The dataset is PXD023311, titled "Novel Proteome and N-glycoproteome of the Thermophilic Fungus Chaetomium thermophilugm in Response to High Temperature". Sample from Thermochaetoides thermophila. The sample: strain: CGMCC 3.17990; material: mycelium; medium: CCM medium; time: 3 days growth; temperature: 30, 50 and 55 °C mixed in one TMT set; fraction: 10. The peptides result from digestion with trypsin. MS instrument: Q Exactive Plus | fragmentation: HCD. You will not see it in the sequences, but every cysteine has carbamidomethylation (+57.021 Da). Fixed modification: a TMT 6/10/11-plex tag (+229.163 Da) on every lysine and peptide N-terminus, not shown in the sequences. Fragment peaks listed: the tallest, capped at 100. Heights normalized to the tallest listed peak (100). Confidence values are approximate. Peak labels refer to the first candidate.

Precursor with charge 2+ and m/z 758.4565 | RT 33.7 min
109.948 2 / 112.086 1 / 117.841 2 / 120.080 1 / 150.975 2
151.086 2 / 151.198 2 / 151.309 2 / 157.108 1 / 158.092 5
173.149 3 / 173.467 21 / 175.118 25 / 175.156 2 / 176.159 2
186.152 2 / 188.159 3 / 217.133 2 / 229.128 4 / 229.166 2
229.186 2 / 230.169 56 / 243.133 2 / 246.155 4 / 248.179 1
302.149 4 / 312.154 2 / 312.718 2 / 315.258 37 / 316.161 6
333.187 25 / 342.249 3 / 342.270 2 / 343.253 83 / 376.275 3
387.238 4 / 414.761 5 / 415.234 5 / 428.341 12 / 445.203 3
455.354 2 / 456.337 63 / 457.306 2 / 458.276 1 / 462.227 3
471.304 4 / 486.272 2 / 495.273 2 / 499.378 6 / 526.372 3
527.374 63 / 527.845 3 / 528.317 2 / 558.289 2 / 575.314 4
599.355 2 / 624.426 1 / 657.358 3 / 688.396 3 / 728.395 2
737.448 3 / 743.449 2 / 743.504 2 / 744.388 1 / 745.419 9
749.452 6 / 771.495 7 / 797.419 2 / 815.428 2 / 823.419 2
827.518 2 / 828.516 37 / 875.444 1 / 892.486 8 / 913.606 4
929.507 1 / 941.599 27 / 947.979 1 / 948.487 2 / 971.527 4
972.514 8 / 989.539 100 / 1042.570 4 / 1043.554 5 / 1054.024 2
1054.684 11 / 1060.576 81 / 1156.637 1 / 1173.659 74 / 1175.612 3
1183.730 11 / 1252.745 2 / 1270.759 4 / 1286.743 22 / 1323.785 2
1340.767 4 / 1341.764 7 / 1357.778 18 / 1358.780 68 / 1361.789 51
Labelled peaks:
* 175.118 = y1
* 246.155 = y2
* 333.187 = y3
* 462.227 = y4
* 575.314 = y5
* 688.396 = y6
* 745.419 = y7
* 892.486 = y8
* 989.539 = y9
* 495.273 = y9²⁺
* 1060.576 = y10
* 1173.659 = y11
* 343.253 = b1
* 456.337 = b2
* 527.374 = b3
* 624.426 = b4
* 771.495 = b5
* 828.516 = b6
* 941.599 = b7
* 1054.684 = b8
* 1183.730 = b9
* 1270.759 = b10
* 157.108 = y1-H2O
* 158.092 = y1-NH3
* 229.128 = y2-NH3
* 316.161 = y3-NH3
* 445.203 = y4-NH3
* 558.289 = y5-NH3
* 728.395 = y7-NH3
* 971.527 = y9-H2O
* 972.514 = y9-NH3
* 486.272 = y9-H2O²⁺
* 1042.570 = y10-H2O
* 1043.554 = y10-NH3
* 1156.637 = y11-NH3
* 1252.745 = b10-H2O
* 1323.785 = b11-H2O
* 315.258 = a1
* 428.341 = a2
* 499.378 = a3
* 743.504 = a5
* 913.606 = a7
* 749.452 = parent-H2O²⁺
* 243.133 = internal-LE
* 302.149 = internal-PFG
* 415.234 = internal-PFGI
* 528.317 = internal-PFGIL
* 657.358 = internal-PFGILE
* 112.086 = imm(R-NH3)
* 120.080 = imm(F)
* 230.169 = tag ion
Best hit: LIAPFGILESAR
Conf.: 99%
Molecular formula: C68[13C]4H119N16[15N]O18
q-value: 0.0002
Protein: Acetolactate synthase small subunit-like protein (CTHT_0008710, G0S046)
Protein positions: 279-290
Measured neutral mass: 1514.898 Da
Residues whose order the peaks leave open: none